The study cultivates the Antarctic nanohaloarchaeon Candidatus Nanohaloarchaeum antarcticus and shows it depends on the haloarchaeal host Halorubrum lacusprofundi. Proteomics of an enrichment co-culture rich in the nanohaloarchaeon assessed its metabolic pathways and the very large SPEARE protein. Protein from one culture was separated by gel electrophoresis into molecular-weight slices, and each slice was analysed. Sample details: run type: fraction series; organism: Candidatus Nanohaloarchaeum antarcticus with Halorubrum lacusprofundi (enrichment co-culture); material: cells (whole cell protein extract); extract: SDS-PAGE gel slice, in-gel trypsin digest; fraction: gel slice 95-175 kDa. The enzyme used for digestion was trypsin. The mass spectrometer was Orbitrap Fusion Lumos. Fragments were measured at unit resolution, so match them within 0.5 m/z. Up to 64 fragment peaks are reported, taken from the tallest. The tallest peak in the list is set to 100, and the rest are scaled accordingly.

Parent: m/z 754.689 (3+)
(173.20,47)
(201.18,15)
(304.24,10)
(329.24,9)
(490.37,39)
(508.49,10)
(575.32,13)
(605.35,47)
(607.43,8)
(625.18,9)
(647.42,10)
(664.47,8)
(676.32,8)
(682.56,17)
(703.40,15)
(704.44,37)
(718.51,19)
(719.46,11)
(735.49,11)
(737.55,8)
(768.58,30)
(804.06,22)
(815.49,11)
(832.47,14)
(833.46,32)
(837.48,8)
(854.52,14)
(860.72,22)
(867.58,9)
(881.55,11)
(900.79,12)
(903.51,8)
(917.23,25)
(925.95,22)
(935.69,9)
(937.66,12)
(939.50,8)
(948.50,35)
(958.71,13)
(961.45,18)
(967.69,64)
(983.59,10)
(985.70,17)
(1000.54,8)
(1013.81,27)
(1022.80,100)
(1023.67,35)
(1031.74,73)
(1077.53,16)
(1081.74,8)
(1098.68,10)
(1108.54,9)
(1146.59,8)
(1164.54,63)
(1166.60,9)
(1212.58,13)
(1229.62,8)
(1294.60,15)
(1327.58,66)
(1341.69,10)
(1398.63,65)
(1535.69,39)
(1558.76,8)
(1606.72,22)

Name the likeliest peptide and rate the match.
TVQTLLAHAYSEDEVDGEER 99%

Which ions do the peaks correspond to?
173.20,a2
201.18,b2
304.24,y2
329.24,b3
490.37,y4
605.35,y5
664.47,y11(2+)
704.44,y6
768.58,y13(2+)
804.06,y14(2+)
815.49,y7-18
833.46,y7
860.72,y15(2+)
917.23,y16(2+)
935.69,b9
948.50,y8
958.71,y17-18(2+)
967.69,y17(2+)
1031.74,y18(2+)
1077.53,y9
1098.68,b10
1164.54,y10
1327.58,y11
1398.63,y12
1535.69,y13
1558.76,b14
1606.72,y14

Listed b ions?
b2, b3, b9, b10 and b14.

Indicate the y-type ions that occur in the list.
y2, y4, y5, y6, y7, y8, y9, y10, y11, y12, y13, y14, y15, y16, y17 and y18.